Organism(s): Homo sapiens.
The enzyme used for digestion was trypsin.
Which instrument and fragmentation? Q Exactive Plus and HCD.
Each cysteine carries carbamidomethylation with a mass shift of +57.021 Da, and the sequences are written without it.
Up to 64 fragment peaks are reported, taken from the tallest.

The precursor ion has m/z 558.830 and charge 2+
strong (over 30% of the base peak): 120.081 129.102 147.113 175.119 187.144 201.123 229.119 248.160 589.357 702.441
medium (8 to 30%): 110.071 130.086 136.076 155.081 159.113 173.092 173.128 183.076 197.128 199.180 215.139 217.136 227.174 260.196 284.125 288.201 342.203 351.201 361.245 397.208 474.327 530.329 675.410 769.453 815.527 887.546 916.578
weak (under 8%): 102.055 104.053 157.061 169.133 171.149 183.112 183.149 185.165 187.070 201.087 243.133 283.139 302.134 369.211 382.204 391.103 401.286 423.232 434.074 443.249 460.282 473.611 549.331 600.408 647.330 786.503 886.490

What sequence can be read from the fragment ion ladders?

Precursor record: m/z 558.830 | charge 2+ | neutral mass 1115.645 Da.

y-ion series, C-terminus onward, starting at 19.018 (water plus a proton):
y1 147.113: +128.095 = K
y2 248.160: +101.047 = T
y3 361.245: +113.085 = L/I
y4 474.327: +113.082 = L/I
y5 589.357: +115.030 = D
y6 702.441: +113.084 = L/I
y7 815.527: +113.086 = L/I
y8 916.578: +101.051 = T
Going from the last y ion to the whole peptide (MH+): 200.07 = a gap that fits A + E (order open)

b series, read from the N-terminus, starting from a proton (1.007):
b2 201.087: +200.080 = a gap that fits A + E (order open)
b3 302.134: +101.047 = T

From these steps alone: [200.080 Da]TLLDLLTK. Any L could be I.

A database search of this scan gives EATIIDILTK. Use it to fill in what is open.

EA weighs 200.080, for the gap of 200.080.
The whole peptide comes to 1115.644 Da, against 1115.645 measured.

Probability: 0.99
Matched peaks:
  102.06 a1
  129.10 y1-18
  130.09 y1-17
  147.11 y1
  173.09 a2
  183.08 b2-18
  201.09 b2
  248.16 y2
  284.13 b3-18
  302.13 b3
  342.20 IID internal
  361.25 y3
  397.21 b4-18
  443.25 TIID internal
  474.33 y4
  589.36 y5
  702.44 y6
  815.53 y7
  916.58 y8